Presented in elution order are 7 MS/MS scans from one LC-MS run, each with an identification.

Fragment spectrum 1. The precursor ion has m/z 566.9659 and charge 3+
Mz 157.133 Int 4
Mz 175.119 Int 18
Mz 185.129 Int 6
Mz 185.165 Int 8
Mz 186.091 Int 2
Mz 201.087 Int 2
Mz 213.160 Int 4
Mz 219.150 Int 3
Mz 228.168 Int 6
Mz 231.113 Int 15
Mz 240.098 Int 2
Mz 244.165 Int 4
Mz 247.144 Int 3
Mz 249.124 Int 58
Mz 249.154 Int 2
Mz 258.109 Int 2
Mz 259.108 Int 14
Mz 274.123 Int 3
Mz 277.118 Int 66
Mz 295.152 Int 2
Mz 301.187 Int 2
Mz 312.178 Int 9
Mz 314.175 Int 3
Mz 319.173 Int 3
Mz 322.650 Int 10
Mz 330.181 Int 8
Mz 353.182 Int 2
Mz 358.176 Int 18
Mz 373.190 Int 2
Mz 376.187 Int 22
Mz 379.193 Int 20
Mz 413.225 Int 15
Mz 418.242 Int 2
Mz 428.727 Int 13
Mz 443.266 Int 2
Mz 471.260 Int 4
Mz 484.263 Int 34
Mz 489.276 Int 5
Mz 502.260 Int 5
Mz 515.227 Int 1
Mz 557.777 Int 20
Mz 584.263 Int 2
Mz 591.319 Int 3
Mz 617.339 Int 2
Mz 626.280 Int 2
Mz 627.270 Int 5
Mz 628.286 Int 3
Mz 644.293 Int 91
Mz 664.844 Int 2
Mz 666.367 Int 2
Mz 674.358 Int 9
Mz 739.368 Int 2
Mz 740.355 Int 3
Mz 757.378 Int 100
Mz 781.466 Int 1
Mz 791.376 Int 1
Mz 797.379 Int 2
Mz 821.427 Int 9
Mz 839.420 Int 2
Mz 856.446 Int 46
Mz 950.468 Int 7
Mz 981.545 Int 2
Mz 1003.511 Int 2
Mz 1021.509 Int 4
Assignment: EQLFAEEAGARPGVPK
Est. probability: 0.90
Annotation:
Mz 157.133 Int 4 = ?
Mz 175.119 Int 18 = ?
Mz 185.129 Int 6 = ?
Mz 185.165 Int 8 = ?
Mz 186.091 Int 2 = ?
Mz 201.087 Int 2 = ?
Mz 213.160 Int 4 = ?
Mz 219.150 Int 3 = ?
Mz 228.168 Int 6 = ?
Mz 231.113 Int 15 = ?
Mz 240.098 Int 2 = b2-H2O
Mz 244.165 Int 4 = y2
Mz 247.144 Int 3 = ?
Mz 249.124 Int 58 = ?
Mz 249.154 Int 2 = y5^2+
Mz 258.109 Int 2 = b2
Mz 259.108 Int 14 = ?
Mz 274.123 Int 3 = ?
Mz 277.118 Int 66 = ?
Mz 295.152 Int 2 = ?
Mz 301.187 Int 2 = ?
Mz 312.178 Int 9 = ?
Mz 314.175 Int 3 = ?
Mz 319.173 Int 3 = ?
Mz 322.650 Int 10 = ?
Mz 330.181 Int 8 = ?
Mz 353.182 Int 2 = b3-H2O
Mz 358.176 Int 18 = ?
Mz 373.190 Int 2 = ?
Mz 376.187 Int 22 = ?
Mz 379.193 Int 20 = ?
Mz 413.225 Int 15 = ?
Mz 418.242 Int 2 = y9-NH3^2+
Mz 428.727 Int 13 = ?
Mz 443.266 Int 2 = ?
Mz 471.260 Int 4 = ?
Mz 484.263 Int 34 = ?
Mz 489.276 Int 5 = ?
Mz 502.260 Int 5 = ?
Mz 515.227 Int 1 = ?
Mz 557.777 Int 20 = ?
Mz 584.263 Int 2 = ?
Mz 591.319 Int 3 = y12^2+
Mz 617.339 Int 2 = ?
Mz 626.280 Int 2 = ?
Mz 627.270 Int 5 = ?
Mz 628.286 Int 3 = ?
Mz 644.293 Int 91 = ?
Mz 664.844 Int 2 = y13^2+
Mz 666.367 Int 2 = ?
Mz 674.358 Int 9 = ?
Mz 739.368 Int 2 = ?
Mz 740.355 Int 3 = ?
Mz 757.378 Int 100 = ?
Mz 781.466 Int 1 = y8
Mz 791.376 Int 1 = ?
Mz 797.379 Int 2 = ?
Mz 821.427 Int 9 = ?
Mz 839.420 Int 2 = ?
Mz 856.446 Int 46 = ?
Mz 950.468 Int 7 = ?
Mz 981.545 Int 2 = y10
Mz 1003.511 Int 2 = ?
Mz 1021.509 Int 4 = ?
Probably mixed in: LAEFGQAVGSR, charge 2, m/z 567.80; its peaks: y1 (175.119) | b2 (185.129) | y3 (319.173) | y5 (489.276) | y6 (617.339) | y7 (674.358) | y8 (821.427) | y9 (950.468) | y10 (1021.509)

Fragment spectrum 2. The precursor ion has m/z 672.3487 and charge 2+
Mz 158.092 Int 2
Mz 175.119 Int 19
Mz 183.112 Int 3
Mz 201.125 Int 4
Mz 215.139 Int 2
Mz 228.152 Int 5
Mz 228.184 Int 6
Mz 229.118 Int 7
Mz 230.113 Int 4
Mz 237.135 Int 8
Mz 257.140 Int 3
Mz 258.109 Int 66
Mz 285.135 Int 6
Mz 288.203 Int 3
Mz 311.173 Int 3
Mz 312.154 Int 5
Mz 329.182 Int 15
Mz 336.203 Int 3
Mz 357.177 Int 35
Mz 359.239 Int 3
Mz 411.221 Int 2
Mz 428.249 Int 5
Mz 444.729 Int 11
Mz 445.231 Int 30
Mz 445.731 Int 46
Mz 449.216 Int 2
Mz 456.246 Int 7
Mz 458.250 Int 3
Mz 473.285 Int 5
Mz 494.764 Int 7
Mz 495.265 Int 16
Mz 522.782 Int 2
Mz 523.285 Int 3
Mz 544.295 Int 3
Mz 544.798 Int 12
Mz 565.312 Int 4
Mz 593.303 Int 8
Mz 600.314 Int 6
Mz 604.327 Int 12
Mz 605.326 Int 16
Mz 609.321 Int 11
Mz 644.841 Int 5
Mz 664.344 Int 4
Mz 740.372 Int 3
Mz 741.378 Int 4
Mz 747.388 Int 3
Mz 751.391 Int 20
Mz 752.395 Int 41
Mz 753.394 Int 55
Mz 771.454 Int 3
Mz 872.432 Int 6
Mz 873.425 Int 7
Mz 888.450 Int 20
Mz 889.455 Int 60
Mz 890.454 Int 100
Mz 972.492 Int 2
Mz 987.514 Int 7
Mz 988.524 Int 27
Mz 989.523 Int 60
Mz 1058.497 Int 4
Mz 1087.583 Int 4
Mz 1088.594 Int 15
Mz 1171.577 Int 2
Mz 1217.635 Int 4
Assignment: GAEVVHFMNALR
Est. probability: 0.99
Annotation:
Mz 158.092 Int 2 = y1-NH3
Mz 175.119 Int 19 = y1
Mz 183.112 Int 3 = ?
Mz 201.125 Int 4 = ?
Mz 215.139 Int 2 = ?
Mz 228.152 Int 5 = ?
Mz 228.184 Int 6 = ?
Mz 229.118 Int 7 = ?
Mz 230.113 Int 4 = a3
Mz 237.135 Int 8 = ?
Mz 257.140 Int 3 = ?
Mz 258.109 Int 66 = b3
Mz 285.135 Int 6 = ?
Mz 288.203 Int 3 = y2
Mz 311.173 Int 3 = ?
Mz 312.154 Int 5 = ?
Mz 329.182 Int 15 = a4
Mz 336.203 Int 3 = int. VVH
Mz 357.177 Int 35 = b4
Mz 359.239 Int 3 = y3
Mz 411.221 Int 2 = ?
Mz 428.249 Int 5 = a5
Mz 444.729 Int 11 = y7^2+
Mz 445.231 Int 30 = ?
Mz 445.731 Int 46 = ?
Mz 449.216 Int 2 = ?
Mz 456.246 Int 7 = b5
Mz 458.250 Int 3 = ?
Mz 473.285 Int 5 = y4
Mz 494.764 Int 7 = ?
Mz 495.265 Int 16 = ?
Mz 522.782 Int 2 = ?
Mz 523.285 Int 3 = ?
Mz 544.295 Int 3 = ?
Mz 544.798 Int 12 = ?
Mz 565.312 Int 4 = a6
Mz 593.303 Int 8 = b6
Mz 600.314 Int 6 = ?
Mz 604.327 Int 12 = y5
Mz 605.326 Int 16 = ?
Mz 609.321 Int 11 = ?
Mz 644.841 Int 5 = ?
Mz 664.344 Int 4 = ?
Mz 740.372 Int 3 = b7
Mz 741.378 Int 4 = ?
Mz 747.388 Int 3 = ?
Mz 751.391 Int 20 = y6
Mz 752.395 Int 41 = ?
Mz 753.394 Int 55 = ?
Mz 771.454 Int 3 = ?
Mz 872.432 Int 6 = ?
Mz 873.425 Int 7 = ?
Mz 888.450 Int 20 = y7
Mz 889.455 Int 60 = ?
Mz 890.454 Int 100 = ?
Mz 972.492 Int 2 = ?
Mz 987.514 Int 7 = y8
Mz 988.524 Int 27 = ?
Mz 989.523 Int 60 = ?
Mz 1058.497 Int 4 = ?
Mz 1087.583 Int 4 = ?
Mz 1088.594 Int 15 = ?
Mz 1171.577 Int 2 = ?
Mz 1217.635 Int 4 = ?

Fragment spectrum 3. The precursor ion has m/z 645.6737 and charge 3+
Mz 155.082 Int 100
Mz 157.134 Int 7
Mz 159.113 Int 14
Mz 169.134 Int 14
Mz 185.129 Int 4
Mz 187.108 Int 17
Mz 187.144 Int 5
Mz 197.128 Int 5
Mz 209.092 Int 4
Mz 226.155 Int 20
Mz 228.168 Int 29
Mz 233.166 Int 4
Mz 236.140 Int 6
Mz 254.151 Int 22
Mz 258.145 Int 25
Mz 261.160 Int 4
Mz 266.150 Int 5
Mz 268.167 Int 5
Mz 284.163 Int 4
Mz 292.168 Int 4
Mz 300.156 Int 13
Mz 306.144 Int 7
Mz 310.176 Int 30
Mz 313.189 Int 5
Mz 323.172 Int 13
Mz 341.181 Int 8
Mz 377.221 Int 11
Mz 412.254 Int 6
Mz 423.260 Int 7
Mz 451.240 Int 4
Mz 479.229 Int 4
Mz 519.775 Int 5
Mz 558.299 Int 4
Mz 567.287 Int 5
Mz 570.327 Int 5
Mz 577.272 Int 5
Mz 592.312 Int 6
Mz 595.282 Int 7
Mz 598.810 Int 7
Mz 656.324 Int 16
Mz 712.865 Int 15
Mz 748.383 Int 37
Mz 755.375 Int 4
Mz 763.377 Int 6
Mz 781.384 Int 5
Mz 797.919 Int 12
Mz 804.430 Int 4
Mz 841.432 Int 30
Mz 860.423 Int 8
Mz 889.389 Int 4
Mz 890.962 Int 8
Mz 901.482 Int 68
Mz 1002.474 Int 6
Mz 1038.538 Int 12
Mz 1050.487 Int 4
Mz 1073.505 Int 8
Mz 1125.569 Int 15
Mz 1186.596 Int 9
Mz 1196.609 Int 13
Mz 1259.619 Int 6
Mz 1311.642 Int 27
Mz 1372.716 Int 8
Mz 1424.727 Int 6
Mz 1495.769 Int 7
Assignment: GPVSVAIDASHPSFFLYK
Est. probability: 0.99
Annotation:
Mz 155.082 Int 100 = b2
Mz 157.134 Int 7 = int. AI-CO
Mz 159.113 Int 14 = int. VS-CO
Mz 169.134 Int 14 = int. PV-CO
Mz 185.129 Int 4 = int. AI
Mz 187.108 Int 17 = int. VS
Mz 187.144 Int 5 = ?
Mz 197.128 Int 5 = int. PV
Mz 209.092 Int 4 = ?
Mz 226.155 Int 20 = a3
Mz 228.168 Int 29 = ?
Mz 233.166 Int 4 = int. FL-CO
Mz 236.140 Int 6 = b3-H2O
Mz 254.151 Int 22 = b3
Mz 258.145 Int 25 = int. SVA
Mz 261.160 Int 4 = int. FL
Mz 266.150 Int 5 = ?
Mz 268.167 Int 5 = ?
Mz 284.163 Int 4 = ?
Mz 292.168 Int 4 = y2-H2O
Mz 300.156 Int 13 = int. AID
Mz 306.144 Int 7 = ?
Mz 310.176 Int 30 = y2
Mz 313.189 Int 5 = a4
Mz 323.172 Int 13 = b4-H2O
Mz 341.181 Int 8 = b4
Mz 377.221 Int 11 = ?
Mz 412.254 Int 6 = ?
Mz 423.260 Int 7 = y3
Mz 451.240 Int 4 = y7^2+
Mz 479.229 Int 4 = int. PSFF
Mz 519.775 Int 5 = y8^2+
Mz 558.299 Int 4 = ?
Mz 567.287 Int 5 = ?
Mz 570.327 Int 5 = y4
Mz 577.272 Int 5 = ?
Mz 592.312 Int 6 = int. PSFFL
Mz 595.282 Int 7 = ?
Mz 598.810 Int 7 = y10^2+
Mz 656.324 Int 16 = y11^2+
Mz 712.865 Int 15 = y12^2+
Mz 748.383 Int 37 = y13^2+
Mz 755.375 Int 4 = int. PSFFLY
Mz 763.377 Int 6 = ?
Mz 781.384 Int 5 = ?
Mz 797.919 Int 12 = y14^2+
Mz 804.430 Int 4 = y6
Mz 841.432 Int 30 = y15^2+
Mz 860.423 Int 8 = ?
Mz 889.389 Int 4 = ?
Mz 890.962 Int 8 = y16^2+
Mz 901.482 Int 68 = y7
Mz 1002.474 Int 6 = ?
Mz 1038.538 Int 12 = y8
Mz 1050.487 Int 4 = ?
Mz 1073.505 Int 8 = ?
Mz 1125.569 Int 15 = y9
Mz 1186.596 Int 9 = ?
Mz 1196.609 Int 13 = y10
Mz 1259.619 Int 6 = ?
Mz 1311.642 Int 27 = y11
Mz 1372.716 Int 8 = ?
Mz 1424.727 Int 6 = y12
Mz 1495.769 Int 7 = y13

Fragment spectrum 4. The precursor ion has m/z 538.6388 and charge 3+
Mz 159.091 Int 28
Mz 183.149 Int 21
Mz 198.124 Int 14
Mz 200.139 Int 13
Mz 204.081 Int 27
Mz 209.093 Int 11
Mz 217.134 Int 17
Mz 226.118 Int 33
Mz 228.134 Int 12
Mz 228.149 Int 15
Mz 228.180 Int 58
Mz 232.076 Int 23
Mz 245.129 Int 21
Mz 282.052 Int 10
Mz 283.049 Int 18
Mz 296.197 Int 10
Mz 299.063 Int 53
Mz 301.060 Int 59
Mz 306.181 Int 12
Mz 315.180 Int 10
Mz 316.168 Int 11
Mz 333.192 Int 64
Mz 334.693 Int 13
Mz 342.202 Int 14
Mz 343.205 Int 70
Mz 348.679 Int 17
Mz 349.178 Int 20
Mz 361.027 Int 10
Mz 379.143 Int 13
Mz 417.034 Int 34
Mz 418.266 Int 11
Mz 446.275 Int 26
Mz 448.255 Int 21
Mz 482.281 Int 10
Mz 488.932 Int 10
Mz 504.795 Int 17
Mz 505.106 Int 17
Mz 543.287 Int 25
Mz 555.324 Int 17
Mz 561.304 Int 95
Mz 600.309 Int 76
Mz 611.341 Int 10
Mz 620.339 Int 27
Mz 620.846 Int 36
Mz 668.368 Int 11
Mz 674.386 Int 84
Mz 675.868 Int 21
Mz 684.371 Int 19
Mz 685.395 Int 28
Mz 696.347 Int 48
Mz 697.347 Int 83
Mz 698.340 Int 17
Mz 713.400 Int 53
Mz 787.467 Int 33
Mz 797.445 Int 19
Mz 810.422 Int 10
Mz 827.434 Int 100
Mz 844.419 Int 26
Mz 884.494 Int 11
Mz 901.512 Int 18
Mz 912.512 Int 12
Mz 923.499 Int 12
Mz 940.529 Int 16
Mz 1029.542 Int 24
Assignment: GTRLDGLNLIDIWK
Est. probability: 0.99
Annotation:
Mz 159.091 Int 28 = W immonium
Mz 183.149 Int 21 = ?
Mz 198.124 Int 14 = ?
Mz 200.139 Int 13 = ?
Mz 204.081 Int 27 = ?
Mz 209.093 Int 11 = ?
Mz 217.134 Int 17 = ?
Mz 226.118 Int 33 = ?
Mz 228.134 Int 12 = ?
Mz 228.149 Int 15 = ?
Mz 228.180 Int 58 = ?
Mz 232.076 Int 23 = ?
Mz 245.129 Int 21 = ?
Mz 282.052 Int 10 = ?
Mz 283.049 Int 18 = ?
Mz 296.197 Int 10 = ?
Mz 299.063 Int 53 = ?
Mz 301.060 Int 59 = ?
Mz 306.181 Int 12 = ?
Mz 315.180 Int 10 = b3
Mz 316.168 Int 11 = y2-NH3
Mz 333.192 Int 64 = y2
Mz 334.693 Int 13 = ?
Mz 342.202 Int 14 = int. LID
Mz 343.205 Int 70 = ?
Mz 348.679 Int 17 = ?
Mz 349.178 Int 20 = ?
Mz 361.027 Int 10 = ?
Mz 379.143 Int 13 = ?
Mz 417.034 Int 34 = ?
Mz 418.266 Int 11 = ?
Mz 446.275 Int 26 = y3
Mz 448.255 Int 21 = ?
Mz 482.281 Int 10 = ?
Mz 488.932 Int 10 = ?
Mz 504.795 Int 17 = ?
Mz 505.106 Int 17 = ?
Mz 543.287 Int 25 = b5
Mz 555.324 Int 17 = ?
Mz 561.304 Int 95 = y4
Mz 600.309 Int 76 = b6
Mz 611.341 Int 10 = ?
Mz 620.339 Int 27 = ?
Mz 620.846 Int 36 = ?
Mz 668.368 Int 11 = ?
Mz 674.386 Int 84 = y5
Mz 675.868 Int 21 = ?
Mz 684.371 Int 19 = ?
Mz 685.395 Int 28 = a7
Mz 696.347 Int 48 = ?
Mz 697.347 Int 83 = ?
Mz 698.340 Int 17 = ?
Mz 713.400 Int 53 = b7
Mz 787.467 Int 33 = y6
Mz 797.445 Int 19 = ?
Mz 810.422 Int 10 = ?
Mz 827.434 Int 100 = b8
Mz 844.419 Int 26 = ?
Mz 884.494 Int 11 = y7-NH3
Mz 901.512 Int 18 = y7
Mz 912.512 Int 12 = ?
Mz 923.499 Int 12 = b9-NH3
Mz 940.529 Int 16 = ?
Mz 1029.542 Int 24 = ?
Probably mixed in: FPQPLTMLEHLASK, charge 3, m/z 537.96; its peaks: b2 (245.129) | y4 (418.266) | y5 (555.324) | b6 (684.371) | y7 (797.445) | y9 (1029.542)

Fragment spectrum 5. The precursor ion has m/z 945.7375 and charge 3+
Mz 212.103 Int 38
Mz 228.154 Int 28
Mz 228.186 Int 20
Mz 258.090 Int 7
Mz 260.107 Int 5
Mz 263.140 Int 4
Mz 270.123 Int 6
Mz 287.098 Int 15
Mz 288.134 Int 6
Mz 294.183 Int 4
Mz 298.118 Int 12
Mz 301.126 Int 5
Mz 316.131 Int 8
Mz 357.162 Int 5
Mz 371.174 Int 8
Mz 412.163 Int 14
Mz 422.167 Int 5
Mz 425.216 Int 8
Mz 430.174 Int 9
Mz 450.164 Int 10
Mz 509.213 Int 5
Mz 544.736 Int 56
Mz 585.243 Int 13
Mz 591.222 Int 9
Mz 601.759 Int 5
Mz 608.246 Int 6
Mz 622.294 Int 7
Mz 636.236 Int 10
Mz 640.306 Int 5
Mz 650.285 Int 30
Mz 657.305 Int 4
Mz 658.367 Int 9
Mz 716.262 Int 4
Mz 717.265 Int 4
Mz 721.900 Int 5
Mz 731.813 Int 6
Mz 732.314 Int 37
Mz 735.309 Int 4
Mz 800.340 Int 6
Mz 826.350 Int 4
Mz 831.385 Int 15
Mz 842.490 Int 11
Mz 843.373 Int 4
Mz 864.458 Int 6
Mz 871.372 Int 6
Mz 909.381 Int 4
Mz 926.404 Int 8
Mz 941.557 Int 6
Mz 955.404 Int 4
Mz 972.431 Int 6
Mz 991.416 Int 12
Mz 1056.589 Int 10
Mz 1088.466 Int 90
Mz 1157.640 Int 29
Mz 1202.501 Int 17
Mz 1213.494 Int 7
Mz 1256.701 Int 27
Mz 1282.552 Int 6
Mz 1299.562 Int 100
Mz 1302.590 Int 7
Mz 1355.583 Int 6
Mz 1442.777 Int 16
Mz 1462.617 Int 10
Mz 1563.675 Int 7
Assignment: EWNPIC[Carbamidomethyl]ATNGETYPNPC[Carbamidomethyl]VFC[Carbamidomethyl]SYR
Est. probability: 0.99
Annotation:
Mz 212.103 Int 38 = int. NP
Mz 228.154 Int 28 = ?
Mz 228.186 Int 20 = ?
Mz 258.090 Int 7 = int. PC[Carbamidomethyl]
Mz 260.107 Int 5 = int. C[Carbamidomethyl]V
Mz 263.140 Int 4 = ?
Mz 270.123 Int 6 = ?
Mz 287.098 Int 15 = ?
Mz 288.134 Int 6 = a2
Mz 294.183 Int 4 = ?
Mz 298.118 Int 12 = b2-H2O
Mz 301.126 Int 5 = ?
Mz 316.131 Int 8 = b2
Mz 357.162 Int 5 = int. PC[Carbamidomethyl]V
Mz 371.174 Int 8 = int. PIC[Carbamidomethyl]
Mz 412.163 Int 14 = b3-H2O
Mz 422.167 Int 5 = ?
Mz 425.216 Int 8 = y3
Mz 430.174 Int 9 = b3
Mz 450.164 Int 10 = ?
Mz 509.213 Int 5 = b4-H2O
Mz 544.736 Int 56 = y8^2+
Mz 585.243 Int 13 = y4
Mz 591.222 Int 9 = ?
Mz 601.759 Int 5 = y9^2+
Mz 608.246 Int 6 = ?
Mz 622.294 Int 7 = b5-H2O
Mz 636.236 Int 10 = ?
Mz 640.306 Int 5 = b5
Mz 650.285 Int 30 = y10^2+
Mz 657.305 Int 4 = int. PIC[Carbamidomethyl]ATN
Mz 658.367 Int 9 = ?
Mz 716.262 Int 4 = ?
Mz 717.265 Int 4 = ?
Mz 721.900 Int 5 = ?
Mz 731.813 Int 6 = y11^2+
Mz 732.314 Int 37 = y5
Mz 735.309 Int 4 = ?
Mz 800.340 Int 6 = b6
Mz 826.350 Int 4 = ?
Mz 831.385 Int 15 = y6
Mz 842.490 Int 11 = ?
Mz 843.373 Int 4 = ?
Mz 864.458 Int 6 = ?
Mz 871.372 Int 6 = b7
Mz 909.381 Int 4 = ?
Mz 926.404 Int 8 = ?
Mz 941.557 Int 6 = ?
Mz 955.404 Int 4 = b8-NH3
Mz 972.431 Int 6 = b8
Mz 991.416 Int 12 = y7
Mz 1056.589 Int 10 = ?
Mz 1088.466 Int 90 = y8
Mz 1157.640 Int 29 = ?
Mz 1202.501 Int 17 = y9
Mz 1213.494 Int 7 = ?
Mz 1256.701 Int 27 = ?
Mz 1282.552 Int 6 = y10-NH3
Mz 1299.562 Int 100 = y10
Mz 1302.590 Int 7 = ?
Mz 1355.583 Int 6 = b12-H2O
Mz 1442.777 Int 16 = ?
Mz 1462.617 Int 10 = y11
Mz 1563.675 Int 7 = y12

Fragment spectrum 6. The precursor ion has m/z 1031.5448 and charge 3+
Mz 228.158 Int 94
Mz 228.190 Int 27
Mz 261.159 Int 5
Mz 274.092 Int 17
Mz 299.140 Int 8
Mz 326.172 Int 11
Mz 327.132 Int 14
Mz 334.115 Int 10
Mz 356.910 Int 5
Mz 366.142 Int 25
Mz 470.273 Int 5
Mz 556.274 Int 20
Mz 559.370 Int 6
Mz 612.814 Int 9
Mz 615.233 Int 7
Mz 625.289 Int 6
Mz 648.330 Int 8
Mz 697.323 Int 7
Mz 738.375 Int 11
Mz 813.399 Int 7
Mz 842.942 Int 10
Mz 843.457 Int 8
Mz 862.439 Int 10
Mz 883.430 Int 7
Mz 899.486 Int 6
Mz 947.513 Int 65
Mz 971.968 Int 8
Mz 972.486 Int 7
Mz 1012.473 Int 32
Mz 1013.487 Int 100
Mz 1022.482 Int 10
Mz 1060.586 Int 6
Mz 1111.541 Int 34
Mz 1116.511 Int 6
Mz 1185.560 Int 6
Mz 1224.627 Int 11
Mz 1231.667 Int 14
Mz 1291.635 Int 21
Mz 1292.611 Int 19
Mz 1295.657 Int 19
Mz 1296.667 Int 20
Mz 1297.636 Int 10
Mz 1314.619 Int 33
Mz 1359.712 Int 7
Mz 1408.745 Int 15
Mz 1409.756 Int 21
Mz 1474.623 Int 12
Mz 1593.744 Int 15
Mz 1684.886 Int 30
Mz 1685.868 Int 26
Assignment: SVHPYEVAEVIALPVEQGNIPYLNWVR
Est. probability: 0.90
Annotation:
Mz 228.158 Int 94 = ?
Mz 228.190 Int 27 = ?
Mz 261.159 Int 5 = ?
Mz 274.092 Int 17 = ?
Mz 299.140 Int 8 = ?
Mz 326.172 Int 11 = int. PVE
Mz 327.132 Int 14 = ?
Mz 334.115 Int 10 = ?
Mz 356.910 Int 5 = ?
Mz 366.142 Int 25 = ?
Mz 470.273 Int 5 = ?
Mz 556.274 Int 20 = b10^2+
Mz 559.370 Int 6 = ?
Mz 612.814 Int 9 = b11^2+
Mz 615.233 Int 7 = ?
Mz 625.289 Int 6 = int. PVEQGN
Mz 648.330 Int 8 = b12^2+
Mz 697.323 Int 7 = ?
Mz 738.375 Int 11 = ?
Mz 813.399 Int 7 = ?
Mz 842.942 Int 10 = y14^2+
Mz 843.457 Int 8 = ?
Mz 862.439 Int 10 = ?
Mz 883.430 Int 7 = b8
Mz 899.486 Int 6 = y15^2+
Mz 947.513 Int 65 = y7
Mz 971.968 Int 8 = ?
Mz 972.486 Int 7 = ?
Mz 1012.473 Int 32 = b9
Mz 1013.487 Int 100 = ?
Mz 1022.482 Int 10 = ?
Mz 1060.586 Int 6 = y8
Mz 1111.541 Int 34 = b10
Mz 1116.511 Int 6 = ?
Mz 1185.560 Int 6 = ?
Mz 1224.627 Int 11 = b11
Mz 1231.667 Int 14 = y10
Mz 1291.635 Int 21 = ?
Mz 1292.611 Int 19 = ?
Mz 1295.657 Int 19 = b12
Mz 1296.667 Int 20 = b12 isotope
Mz 1297.636 Int 10 = ?
Mz 1314.619 Int 33 = ?
Mz 1359.712 Int 7 = y11
Mz 1408.745 Int 15 = b13
Mz 1409.756 Int 21 = b13 isotope
Mz 1474.623 Int 12 = ?
Mz 1593.744 Int 15 = ?
Mz 1684.886 Int 30 = y14
Mz 1685.868 Int 26 = ?

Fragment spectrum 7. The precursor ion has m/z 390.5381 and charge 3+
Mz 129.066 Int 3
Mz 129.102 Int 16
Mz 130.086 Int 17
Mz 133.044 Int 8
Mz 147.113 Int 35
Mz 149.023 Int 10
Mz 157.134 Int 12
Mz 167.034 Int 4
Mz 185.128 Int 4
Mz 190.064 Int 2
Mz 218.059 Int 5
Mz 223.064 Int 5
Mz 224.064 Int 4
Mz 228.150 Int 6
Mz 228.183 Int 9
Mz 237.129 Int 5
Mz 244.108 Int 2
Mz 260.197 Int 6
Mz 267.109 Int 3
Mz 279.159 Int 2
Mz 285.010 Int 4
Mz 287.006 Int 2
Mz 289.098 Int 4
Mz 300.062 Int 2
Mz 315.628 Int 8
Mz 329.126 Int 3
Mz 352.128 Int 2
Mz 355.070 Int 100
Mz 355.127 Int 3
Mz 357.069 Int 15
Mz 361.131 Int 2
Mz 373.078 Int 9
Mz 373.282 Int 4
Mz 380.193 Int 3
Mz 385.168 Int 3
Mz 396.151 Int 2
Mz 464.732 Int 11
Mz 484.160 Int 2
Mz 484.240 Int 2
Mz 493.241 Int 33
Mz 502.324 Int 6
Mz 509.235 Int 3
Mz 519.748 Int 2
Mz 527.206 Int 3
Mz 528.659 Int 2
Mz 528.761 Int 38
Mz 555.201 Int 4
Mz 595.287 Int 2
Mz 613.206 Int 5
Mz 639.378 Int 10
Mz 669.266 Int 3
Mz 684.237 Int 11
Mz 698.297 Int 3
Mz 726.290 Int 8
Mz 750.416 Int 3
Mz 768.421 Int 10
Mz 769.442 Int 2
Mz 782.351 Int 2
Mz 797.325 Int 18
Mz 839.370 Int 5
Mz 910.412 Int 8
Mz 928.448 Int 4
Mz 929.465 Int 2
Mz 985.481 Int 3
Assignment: IAGC[Carbamidomethyl]EHELLK
Est. probability: 0.99
Annotation:
Mz 129.066 Int 3 = int. AG
Mz 129.102 Int 16 = y1-H2O
Mz 130.086 Int 17 = y1-NH3
Mz 133.044 Int 8 = C(cam) immonium
Mz 147.113 Int 35 = y1
Mz 149.023 Int 10 = ?
Mz 157.134 Int 12 = a2
Mz 167.034 Int 4 = ?
Mz 185.128 Int 4 = b2
Mz 190.064 Int 2 = int. GC[Carbamidomethyl]-CO
Mz 218.059 Int 5 = int. GC[Carbamidomethyl]
Mz 223.064 Int 5 = ?
Mz 224.064 Int 4 = ?
Mz 228.150 Int 6 = ?
Mz 228.183 Int 9 = ?
Mz 237.129 Int 5 = ?
Mz 244.108 Int 2 = ?
Mz 260.197 Int 6 = y2
Mz 267.109 Int 3 = int. EH
Mz 279.159 Int 2 = ?
Mz 285.010 Int 4 = ?
Mz 287.006 Int 2 = ?
Mz 289.098 Int 4 = int. AGC[Carbamidomethyl]
Mz 300.062 Int 2 = ?
Mz 315.628 Int 8 = ?
Mz 329.126 Int 3 = ?
Mz 352.128 Int 2 = ?
Mz 355.070 Int 100 = ?
Mz 355.127 Int 3 = ?
Mz 357.069 Int 15 = ?
Mz 361.131 Int 2 = ?
Mz 373.078 Int 9 = ?
Mz 373.282 Int 4 = y3
Mz 380.193 Int 3 = int. HEL
Mz 385.168 Int 3 = ?
Mz 396.151 Int 2 = int. EHE
Mz 464.732 Int 11 = y7^2+
Mz 484.160 Int 2 = int. GC[Carbamidomethyl]EH
Mz 484.240 Int 2 = y8-H2O^2+
Mz 493.241 Int 33 = y8^2+
Mz 502.324 Int 6 = y4
Mz 509.235 Int 3 = int. EHEL
Mz 519.748 Int 2 = ?
Mz 527.206 Int 3 = ?
Mz 528.659 Int 2 = ?
Mz 528.761 Int 38 = y9^2+
Mz 555.201 Int 4 = ?
Mz 595.287 Int 2 = ?
Mz 613.206 Int 5 = ?
Mz 639.378 Int 10 = y5
Mz 669.266 Int 3 = ?
Mz 684.237 Int 11 = ?
Mz 698.297 Int 3 = ?
Mz 726.290 Int 8 = ?
Mz 750.416 Int 3 = y6-H2O
Mz 768.421 Int 10 = y6
Mz 769.442 Int 2 = ?
Mz 782.351 Int 2 = ?
Mz 797.325 Int 18 = b7
Mz 839.370 Int 5 = ?
Mz 910.412 Int 8 = b8
Mz 928.448 Int 4 = y7
Mz 929.465 Int 2 = ?
Mz 985.481 Int 3 = y8

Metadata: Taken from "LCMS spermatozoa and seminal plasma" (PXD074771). Species sampled: Equus caballus. Ejaculates separated into seminal plasma and sperm pellet; proteins digested and analysed by Vanquish nanoLC with Orbitrap Exploris 240 in DDA mode; Sequest HT search against horse UniProt proteome, 1% FDR. Conditions of this sample: material: seminal plasma. Cleavage enzyme: trypsin. Fragmentation | HCD.